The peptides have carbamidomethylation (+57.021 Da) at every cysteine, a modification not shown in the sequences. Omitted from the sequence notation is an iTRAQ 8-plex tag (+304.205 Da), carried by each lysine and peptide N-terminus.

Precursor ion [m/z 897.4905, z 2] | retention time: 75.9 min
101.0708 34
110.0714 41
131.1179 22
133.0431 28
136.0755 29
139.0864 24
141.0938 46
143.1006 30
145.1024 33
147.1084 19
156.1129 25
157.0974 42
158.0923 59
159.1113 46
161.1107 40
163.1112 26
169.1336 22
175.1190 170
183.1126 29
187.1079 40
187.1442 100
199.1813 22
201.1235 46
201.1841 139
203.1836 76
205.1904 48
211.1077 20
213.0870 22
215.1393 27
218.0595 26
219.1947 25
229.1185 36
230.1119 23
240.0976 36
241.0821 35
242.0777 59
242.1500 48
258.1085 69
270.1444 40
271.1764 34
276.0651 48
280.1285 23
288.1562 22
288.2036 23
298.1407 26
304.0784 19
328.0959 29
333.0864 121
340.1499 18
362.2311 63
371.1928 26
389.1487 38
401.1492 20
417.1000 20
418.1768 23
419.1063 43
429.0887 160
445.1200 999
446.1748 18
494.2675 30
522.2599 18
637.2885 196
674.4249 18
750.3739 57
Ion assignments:
  175.1190 y1 +R
  288.2036 y2 +I
  674.4249 y6
  362.2311 b1 +G
  522.2599 b2 +C
  637.2885 b3 +D
  750.3739 b4 +L
  158.0923 y1-NH3
  271.1764 y2-NH3
  494.2675 a2
  101.0708 immonium Q
  133.0431 immonium C(cam)
Best hit: GCDLLQEVSVTIR
Estimated confidence: near certain
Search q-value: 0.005 | Measured neutral mass: 1792.966 Da

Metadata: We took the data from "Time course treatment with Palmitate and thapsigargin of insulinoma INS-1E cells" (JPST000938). Species: Rattus rattus. Proteins were proteolysed with trypsin. The fragmentation method was HCD, and the measurements were made on LTQ Orbitrap Velos.